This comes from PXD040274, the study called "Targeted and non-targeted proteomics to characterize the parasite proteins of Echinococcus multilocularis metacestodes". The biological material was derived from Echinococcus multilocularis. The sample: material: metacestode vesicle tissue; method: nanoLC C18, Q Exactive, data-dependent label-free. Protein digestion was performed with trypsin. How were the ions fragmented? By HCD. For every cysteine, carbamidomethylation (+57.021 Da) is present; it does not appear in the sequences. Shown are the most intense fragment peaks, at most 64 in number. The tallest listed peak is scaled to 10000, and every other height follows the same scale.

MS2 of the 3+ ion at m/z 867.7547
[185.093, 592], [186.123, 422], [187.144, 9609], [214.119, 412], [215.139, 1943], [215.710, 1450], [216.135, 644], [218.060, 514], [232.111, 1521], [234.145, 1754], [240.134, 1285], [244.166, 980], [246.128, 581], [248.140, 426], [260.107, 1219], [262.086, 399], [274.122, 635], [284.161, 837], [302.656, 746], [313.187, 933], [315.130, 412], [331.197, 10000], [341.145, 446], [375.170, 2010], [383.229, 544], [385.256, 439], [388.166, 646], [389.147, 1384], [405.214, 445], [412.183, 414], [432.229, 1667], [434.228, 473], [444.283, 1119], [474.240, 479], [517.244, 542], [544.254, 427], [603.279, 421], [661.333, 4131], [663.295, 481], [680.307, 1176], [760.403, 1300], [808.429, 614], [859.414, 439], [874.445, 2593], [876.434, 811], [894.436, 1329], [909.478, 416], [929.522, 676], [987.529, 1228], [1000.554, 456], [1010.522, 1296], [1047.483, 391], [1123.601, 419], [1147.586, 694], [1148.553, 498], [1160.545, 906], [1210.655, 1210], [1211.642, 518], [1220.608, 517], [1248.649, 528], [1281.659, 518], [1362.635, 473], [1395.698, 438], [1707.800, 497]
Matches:
- TICVEKYPTFGGTCLNVGCIPSK - 0.99
Bond coverage: 13 of 22
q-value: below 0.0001
Protein match: Dihydrolipoyl dehydrogenase (EmuJ_000870200, A0A068Y997)
Protein's organism: Echinococcus multilocularis
Neutral mass: 2600.242 Da
Fragment ions: 185.093 int. PS, 186.123 int. NV-CO, 187.144 a(2), 214.119 int. NV, 215.139 b(2), 216.135 y(2)-H2O, 218.060 int. GC, 232.111 int. CV-CO, 234.145 y(2), 246.128 int. IC-CO, 260.107 int. CV, 262.086 int. TC, 274.122 int. IC, 302.656 y(5)²⁺, 313.187 y(3)-H2O, 331.197 y(3), 375.170 b(3), 388.166 int. CLN, 389.147 int. CVE, 444.283 y(4), 474.240 b(4), 517.244 int. CVEK, 603.279 b(5), 661.333 y(6), 760.403 y(7), 874.445 y(8), 876.434 b(7)-H2O, 894.436 b(7), 987.529 y(9)